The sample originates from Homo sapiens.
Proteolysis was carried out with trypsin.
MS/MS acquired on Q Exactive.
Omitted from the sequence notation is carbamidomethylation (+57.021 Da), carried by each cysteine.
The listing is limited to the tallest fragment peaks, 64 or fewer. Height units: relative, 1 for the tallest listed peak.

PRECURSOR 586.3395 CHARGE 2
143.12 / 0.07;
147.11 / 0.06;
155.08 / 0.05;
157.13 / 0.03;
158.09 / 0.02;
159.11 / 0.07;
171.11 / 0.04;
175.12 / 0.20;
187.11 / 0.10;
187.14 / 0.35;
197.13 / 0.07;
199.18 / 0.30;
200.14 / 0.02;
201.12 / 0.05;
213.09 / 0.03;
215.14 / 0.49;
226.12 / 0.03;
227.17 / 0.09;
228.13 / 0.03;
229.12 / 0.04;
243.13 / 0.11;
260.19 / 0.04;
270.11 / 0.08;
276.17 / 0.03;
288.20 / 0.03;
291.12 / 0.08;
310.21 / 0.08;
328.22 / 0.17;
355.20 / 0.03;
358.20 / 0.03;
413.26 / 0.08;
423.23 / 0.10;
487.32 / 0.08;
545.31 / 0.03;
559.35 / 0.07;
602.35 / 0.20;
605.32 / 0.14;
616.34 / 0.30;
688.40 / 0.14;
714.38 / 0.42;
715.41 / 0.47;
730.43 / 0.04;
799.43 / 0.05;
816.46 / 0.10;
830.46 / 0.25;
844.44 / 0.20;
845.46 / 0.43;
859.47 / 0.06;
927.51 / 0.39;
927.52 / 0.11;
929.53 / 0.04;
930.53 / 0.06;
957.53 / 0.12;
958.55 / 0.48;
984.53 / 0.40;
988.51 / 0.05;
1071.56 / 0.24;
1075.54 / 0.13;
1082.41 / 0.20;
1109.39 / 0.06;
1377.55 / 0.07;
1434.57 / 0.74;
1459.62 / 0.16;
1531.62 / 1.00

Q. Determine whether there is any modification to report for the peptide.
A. No, none to report.

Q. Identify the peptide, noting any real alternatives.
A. {"LTIEVAELQR": "99%"}

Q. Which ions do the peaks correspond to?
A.
175.12	y(1)+
545.31	y(4)+
616.34	y(5)+
715.41	y(6)+
358.20	y(6)++
844.44	y(7)+
957.53	y(8)+
215.14	b(2)+
328.22	b(3)+
158.09	y(1)-NH3+
197.13	b(2)-H2O+
310.21	b(3)-H2O+
187.14	a(2)+

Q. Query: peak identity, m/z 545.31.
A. m/z 545.31 is y(4)+: the last 4 residues (ELQR), charge 1+.

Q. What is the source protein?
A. Cingulin-like protein 1 (CGNL1, Q0VF96), residues 619 to 628.

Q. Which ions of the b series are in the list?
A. b2 and b3.